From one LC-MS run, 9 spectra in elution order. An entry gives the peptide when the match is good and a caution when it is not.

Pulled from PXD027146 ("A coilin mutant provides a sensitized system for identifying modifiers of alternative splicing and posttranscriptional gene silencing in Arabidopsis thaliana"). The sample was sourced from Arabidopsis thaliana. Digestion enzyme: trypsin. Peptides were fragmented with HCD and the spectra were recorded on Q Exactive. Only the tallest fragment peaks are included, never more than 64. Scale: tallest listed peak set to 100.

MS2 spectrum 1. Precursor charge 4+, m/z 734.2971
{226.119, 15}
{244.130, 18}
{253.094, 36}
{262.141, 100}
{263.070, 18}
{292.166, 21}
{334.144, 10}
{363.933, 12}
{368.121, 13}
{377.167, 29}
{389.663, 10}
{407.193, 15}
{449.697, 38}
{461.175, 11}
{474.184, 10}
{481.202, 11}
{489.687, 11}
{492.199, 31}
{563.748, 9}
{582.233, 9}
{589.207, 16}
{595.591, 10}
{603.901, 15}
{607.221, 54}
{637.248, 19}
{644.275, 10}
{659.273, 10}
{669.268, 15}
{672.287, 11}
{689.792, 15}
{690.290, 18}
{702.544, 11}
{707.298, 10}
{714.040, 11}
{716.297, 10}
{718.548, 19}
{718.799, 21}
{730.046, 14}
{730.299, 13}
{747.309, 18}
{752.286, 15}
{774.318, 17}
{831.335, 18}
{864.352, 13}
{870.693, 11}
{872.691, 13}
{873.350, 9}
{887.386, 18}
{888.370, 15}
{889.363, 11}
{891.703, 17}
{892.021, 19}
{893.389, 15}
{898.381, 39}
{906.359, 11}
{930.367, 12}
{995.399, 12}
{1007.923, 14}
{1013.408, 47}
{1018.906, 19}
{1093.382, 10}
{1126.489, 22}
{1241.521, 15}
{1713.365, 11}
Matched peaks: none
Candidates, best first: unassigned

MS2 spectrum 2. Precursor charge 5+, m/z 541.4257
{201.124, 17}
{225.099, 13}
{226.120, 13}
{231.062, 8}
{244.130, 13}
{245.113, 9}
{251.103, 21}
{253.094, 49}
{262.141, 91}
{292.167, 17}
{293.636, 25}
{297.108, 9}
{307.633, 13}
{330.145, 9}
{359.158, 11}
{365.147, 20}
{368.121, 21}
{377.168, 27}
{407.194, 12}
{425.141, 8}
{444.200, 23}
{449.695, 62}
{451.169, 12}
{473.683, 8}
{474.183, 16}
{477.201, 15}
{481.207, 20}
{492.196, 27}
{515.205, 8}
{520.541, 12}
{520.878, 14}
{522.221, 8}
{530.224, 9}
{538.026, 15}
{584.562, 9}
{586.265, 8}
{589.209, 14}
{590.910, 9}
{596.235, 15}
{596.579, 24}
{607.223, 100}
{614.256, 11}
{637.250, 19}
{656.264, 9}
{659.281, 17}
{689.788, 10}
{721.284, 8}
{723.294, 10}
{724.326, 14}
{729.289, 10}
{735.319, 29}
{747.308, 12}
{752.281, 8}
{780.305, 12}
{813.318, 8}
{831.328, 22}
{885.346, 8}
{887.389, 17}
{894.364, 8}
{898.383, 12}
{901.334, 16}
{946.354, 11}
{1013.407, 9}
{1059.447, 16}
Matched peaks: none
Candidates, best first: unassigned

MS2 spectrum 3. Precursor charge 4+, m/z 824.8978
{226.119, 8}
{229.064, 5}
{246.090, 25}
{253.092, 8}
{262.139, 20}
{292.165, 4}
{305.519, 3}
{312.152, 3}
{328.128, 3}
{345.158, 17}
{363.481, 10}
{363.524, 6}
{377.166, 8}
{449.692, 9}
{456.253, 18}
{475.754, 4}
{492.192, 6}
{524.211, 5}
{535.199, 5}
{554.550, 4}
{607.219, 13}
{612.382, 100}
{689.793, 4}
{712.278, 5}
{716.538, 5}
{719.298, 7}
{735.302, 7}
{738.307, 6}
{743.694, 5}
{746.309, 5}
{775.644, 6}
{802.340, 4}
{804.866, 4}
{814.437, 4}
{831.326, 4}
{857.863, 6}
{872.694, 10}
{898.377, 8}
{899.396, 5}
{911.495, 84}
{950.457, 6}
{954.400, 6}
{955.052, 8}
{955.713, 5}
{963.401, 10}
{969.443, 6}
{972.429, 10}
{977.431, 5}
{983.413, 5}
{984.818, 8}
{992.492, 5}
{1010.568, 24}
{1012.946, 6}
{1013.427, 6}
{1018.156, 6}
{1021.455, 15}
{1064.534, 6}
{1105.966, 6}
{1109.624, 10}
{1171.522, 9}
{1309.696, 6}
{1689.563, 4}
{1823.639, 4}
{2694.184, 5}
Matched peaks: 226.119: internal PQ, 229.064: b2-NH3, 246.090: b2, 328.128: b3-NH3, 345.158: b3, 456.253: y8²⁺, 612.382: y5, 814.437: y7, 911.495: y8, 984.818: y29³⁺, 1010.568: y9, 1021.455: b21-NH3²⁺, 1109.624: y10, 1309.696: y12
Candidates, best first:
- NMVSNGEVMHAGATDGSSKNAEVVPSDPQVIR (probable, 90%)

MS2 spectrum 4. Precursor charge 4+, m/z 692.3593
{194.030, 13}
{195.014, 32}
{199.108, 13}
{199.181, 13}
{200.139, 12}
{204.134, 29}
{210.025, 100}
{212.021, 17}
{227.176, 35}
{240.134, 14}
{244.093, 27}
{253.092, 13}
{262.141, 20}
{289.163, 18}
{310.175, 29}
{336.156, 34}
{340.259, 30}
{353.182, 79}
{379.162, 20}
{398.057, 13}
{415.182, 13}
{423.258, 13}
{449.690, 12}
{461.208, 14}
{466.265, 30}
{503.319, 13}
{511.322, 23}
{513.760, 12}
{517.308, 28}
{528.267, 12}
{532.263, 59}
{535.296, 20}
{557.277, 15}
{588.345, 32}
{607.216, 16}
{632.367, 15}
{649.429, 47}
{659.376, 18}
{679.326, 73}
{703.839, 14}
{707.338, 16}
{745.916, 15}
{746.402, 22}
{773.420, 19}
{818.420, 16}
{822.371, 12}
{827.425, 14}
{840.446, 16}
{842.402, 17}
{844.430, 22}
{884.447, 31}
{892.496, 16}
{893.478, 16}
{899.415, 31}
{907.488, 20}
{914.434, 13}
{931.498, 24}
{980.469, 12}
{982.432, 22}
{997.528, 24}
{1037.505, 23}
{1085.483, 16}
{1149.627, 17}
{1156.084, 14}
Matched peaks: 200.139: b2, 204.134: y2, 240.134: b3-NH3, 503.319: y5, 513.760: b11²⁺, 557.277: b12²⁺, 745.916: y14²⁺, 840.446: b9, 892.496: y9, 893.478: b10-H2O, 1149.627: y11, 1156.084: y22²⁺
Candidates, best first:
- AKGAKPESAADSYEVLEKFNGASLVGK (probable, 90%)

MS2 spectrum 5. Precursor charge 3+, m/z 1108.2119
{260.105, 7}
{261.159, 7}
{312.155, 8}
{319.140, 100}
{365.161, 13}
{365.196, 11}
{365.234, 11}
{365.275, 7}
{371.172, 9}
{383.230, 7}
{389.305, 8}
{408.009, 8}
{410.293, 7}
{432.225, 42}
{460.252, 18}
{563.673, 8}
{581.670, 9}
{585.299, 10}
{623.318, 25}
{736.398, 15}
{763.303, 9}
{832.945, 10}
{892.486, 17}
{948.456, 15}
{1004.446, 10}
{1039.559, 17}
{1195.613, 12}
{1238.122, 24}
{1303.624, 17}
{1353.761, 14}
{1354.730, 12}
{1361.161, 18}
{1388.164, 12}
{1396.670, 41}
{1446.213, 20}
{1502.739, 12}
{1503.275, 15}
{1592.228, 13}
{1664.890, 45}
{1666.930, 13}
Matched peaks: 261.159: internal FL, 312.155: y6²⁺, 319.140: b3, 432.225: b4, 460.252: y5, 585.299: b6-NH3, 623.318: y6, 736.398: y7, 832.945: y16²⁺, 892.486: y9, 1004.446: b10-H2O, 1039.559: y10, 1238.122: y23²⁺, 1303.624: y24²⁺, 1353.761: y13, 1361.161: y25²⁺, 1388.164: y26-NH3²⁺, 1396.670: y26²⁺, 1446.213: y27²⁺, 1502.739: y28²⁺, 1664.890: y16
Candidates, best first:
- NGFLVADMSSNFC(cam)SKPVDVSKFGVIYGGAQK (probable, 90%)

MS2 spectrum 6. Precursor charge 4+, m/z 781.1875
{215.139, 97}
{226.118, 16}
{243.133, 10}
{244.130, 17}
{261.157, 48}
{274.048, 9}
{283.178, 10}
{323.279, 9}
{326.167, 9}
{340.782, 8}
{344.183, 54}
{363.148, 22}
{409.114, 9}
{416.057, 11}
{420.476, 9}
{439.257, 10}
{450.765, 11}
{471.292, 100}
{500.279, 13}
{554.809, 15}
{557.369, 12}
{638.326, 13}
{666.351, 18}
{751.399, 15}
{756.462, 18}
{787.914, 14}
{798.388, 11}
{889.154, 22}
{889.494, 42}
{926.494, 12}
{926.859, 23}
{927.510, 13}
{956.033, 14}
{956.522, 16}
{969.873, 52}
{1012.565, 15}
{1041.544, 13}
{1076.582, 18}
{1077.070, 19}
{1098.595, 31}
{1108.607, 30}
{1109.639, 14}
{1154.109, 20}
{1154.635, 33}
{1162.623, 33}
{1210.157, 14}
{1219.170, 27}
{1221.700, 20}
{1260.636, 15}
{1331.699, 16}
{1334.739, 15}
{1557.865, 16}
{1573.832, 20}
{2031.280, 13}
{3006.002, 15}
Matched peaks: none
Candidates, best first: no confident match

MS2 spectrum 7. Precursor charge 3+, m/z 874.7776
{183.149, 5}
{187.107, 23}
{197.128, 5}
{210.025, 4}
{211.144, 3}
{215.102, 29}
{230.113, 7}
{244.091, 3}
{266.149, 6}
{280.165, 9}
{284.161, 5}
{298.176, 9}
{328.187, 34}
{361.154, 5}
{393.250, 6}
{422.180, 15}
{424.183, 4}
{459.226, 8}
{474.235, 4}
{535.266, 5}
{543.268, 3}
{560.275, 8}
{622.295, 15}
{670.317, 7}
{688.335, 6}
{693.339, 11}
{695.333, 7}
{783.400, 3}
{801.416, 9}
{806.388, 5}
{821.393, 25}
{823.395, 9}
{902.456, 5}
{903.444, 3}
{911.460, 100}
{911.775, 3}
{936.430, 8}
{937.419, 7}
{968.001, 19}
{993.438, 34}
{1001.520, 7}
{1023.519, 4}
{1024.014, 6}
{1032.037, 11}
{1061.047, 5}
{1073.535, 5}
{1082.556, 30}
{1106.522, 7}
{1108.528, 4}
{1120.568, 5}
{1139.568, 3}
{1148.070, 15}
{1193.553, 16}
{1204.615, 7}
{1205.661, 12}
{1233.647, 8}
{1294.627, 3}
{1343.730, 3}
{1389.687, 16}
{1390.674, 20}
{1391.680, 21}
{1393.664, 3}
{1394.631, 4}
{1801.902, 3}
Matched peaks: 187.107: a2, 215.102: b2, 328.187: b3, 459.226: b4, 1073.535: y20-H2O²⁺, 1082.556: y20²⁺, 1139.568: y21-NH3²⁺, 1148.070: y21²⁺, 1204.615: y22²⁺
Candidates, best first:
- VDIMEVGFPGSSEEELETIKTIAK (possible, 55%)
- something else (possible, 45%)

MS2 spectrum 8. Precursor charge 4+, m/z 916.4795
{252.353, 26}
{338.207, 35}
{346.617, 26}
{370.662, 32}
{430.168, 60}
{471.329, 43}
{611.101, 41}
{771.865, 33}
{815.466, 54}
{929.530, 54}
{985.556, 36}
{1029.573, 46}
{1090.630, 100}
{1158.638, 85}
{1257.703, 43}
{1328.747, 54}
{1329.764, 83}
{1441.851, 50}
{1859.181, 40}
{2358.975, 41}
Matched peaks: 338.207: b3-H2O, 471.329: y4, 815.466: y7, 985.556: y19²⁺, 1029.573: y9, 1090.630: y21²⁺, 1158.638: y10, 1257.703: y11, 1328.747: y12, 1441.851: y13
Candidates, best first:
- ELLSSYEFNGDDIPIISGSALLAVETLTENPKVK (probable, 90%)

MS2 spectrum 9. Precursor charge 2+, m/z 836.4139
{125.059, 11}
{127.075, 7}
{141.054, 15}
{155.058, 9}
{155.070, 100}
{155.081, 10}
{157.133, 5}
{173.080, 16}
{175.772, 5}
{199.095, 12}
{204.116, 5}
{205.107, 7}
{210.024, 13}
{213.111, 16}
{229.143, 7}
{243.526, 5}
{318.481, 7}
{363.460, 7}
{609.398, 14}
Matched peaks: none
Candidates, best first: no confident match